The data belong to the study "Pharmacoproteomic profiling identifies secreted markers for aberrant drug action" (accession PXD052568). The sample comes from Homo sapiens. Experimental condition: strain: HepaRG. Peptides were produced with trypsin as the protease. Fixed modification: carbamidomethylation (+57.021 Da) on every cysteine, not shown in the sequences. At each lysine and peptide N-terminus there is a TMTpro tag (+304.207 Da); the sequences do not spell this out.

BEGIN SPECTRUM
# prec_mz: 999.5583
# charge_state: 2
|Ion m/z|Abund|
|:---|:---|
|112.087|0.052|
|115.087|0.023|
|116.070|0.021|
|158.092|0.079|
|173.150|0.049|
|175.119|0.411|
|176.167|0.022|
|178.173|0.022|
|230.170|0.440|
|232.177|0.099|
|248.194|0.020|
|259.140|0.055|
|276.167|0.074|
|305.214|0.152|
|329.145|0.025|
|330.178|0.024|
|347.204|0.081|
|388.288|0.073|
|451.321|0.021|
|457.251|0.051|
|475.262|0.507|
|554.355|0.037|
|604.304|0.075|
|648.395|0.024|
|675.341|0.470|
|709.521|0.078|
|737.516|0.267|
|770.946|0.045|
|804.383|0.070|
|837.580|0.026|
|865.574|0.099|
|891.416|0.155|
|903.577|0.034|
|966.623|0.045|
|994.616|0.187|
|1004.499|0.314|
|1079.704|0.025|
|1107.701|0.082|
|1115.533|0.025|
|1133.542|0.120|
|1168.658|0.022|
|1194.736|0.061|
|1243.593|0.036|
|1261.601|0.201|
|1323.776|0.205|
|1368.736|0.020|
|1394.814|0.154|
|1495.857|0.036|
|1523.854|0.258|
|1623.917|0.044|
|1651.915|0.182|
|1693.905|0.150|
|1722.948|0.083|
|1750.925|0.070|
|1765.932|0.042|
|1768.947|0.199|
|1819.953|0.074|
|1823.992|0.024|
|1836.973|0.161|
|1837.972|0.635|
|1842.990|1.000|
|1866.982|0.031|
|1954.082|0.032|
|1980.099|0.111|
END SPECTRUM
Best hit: KQELSEAEQATR [0.99]
Elemental formula: C72[13C]14H146N20[15N]4O29
Mass error: -0.9 ppm
Bonds covered: 11 of 11
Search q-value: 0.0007
Protein match: Complement C3 (C3, P01024)
Location: 428-439
Protein's organism: Homo sapiens
Observed mass: 1997.102 Da
Order not shown by the fragments: none
Ions assigned: 112.087 is imm R-NH3, 158.092 is y1-NH3, 175.119 is y1, 259.140 is y2-NH3, 276.167 is y2, 305.214 is whole tag, 329.145 is int(AEQ), 330.178 is y3-NH3, 347.204 is y3, 457.251 is y4-H2O, 475.262 is y4, 604.304 is y5, 675.341 is y6, 709.521 is a1, 737.516 is b1, 804.383 is y7, 837.580 is a2, 865.574 is b2, 891.416 is y8, 966.623 is a3, 994.616 is b3, 1004.499 is y9, 1079.704 is a4, 1107.701 is b4, 1115.533 is y10-H2O, 1133.542 is y10, 1194.736 is b5, 1243.593 is y11-H2O, 1261.601 is y11, 1323.776 is b6, 1394.814 is b7, 1495.857 is a8, 1523.854 is b8, 1623.917 is a9, 1651.915 is b9, 1722.948 is b10, 1823.992 is b11